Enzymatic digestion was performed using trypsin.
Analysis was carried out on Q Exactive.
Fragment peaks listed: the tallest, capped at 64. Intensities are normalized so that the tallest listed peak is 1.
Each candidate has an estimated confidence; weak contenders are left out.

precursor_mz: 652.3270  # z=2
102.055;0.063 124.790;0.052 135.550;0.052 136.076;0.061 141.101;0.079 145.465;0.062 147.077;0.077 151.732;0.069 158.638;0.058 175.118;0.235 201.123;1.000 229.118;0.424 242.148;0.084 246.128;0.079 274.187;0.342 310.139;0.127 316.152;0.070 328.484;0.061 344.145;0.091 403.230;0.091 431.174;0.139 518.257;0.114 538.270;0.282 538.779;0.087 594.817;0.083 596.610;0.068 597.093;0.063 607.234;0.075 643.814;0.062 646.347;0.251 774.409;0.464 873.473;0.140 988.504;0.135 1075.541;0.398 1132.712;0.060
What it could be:
1. DLSDVQKDEVR, 0.99
Mods: none
Monoisotopic mass: 1302.6416 Da
Intensity explained: 78%
Bonds covered: 10 of 10
Residues whose order the peaks leave open: none
Peak identities:
102.055;0.063[immonium E] 124.790;0.052[unassigned] 135.550;0.052[unassigned] 136.076;0.061[unassigned] 141.101;0.079[unassigned] 145.465;0.062[unassigned] 147.077;0.077[unassigned] 151.732;0.069[unassigned] 158.638;0.058[unassigned] 175.118;0.235[y1] 201.123;1.000[a2] 229.118;0.424[b2] 242.148;0.084[unassigned] 246.128;0.079[unassigned] 274.187;0.342[y2] 310.139;0.127[unassigned] 316.152;0.070[b3] 328.484;0.061[unassigned] 344.145;0.091[internal DEV] 403.230;0.091[y3] 431.174;0.139[b4] 518.257;0.114[y4] 538.270;0.282[y9^2+] 538.779;0.087[unassigned] 594.817;0.083[y10^2+] 596.610;0.068[unassigned] 597.093;0.063[unassigned] 607.234;0.075[unassigned] 643.814;0.062[prec-NH3^2+] 646.347;0.251[y5] 774.409;0.464[y6] 873.473;0.140[y7] 988.504;0.135[y8] 1075.541;0.398[y9] 1132.712;0.060[unassigned]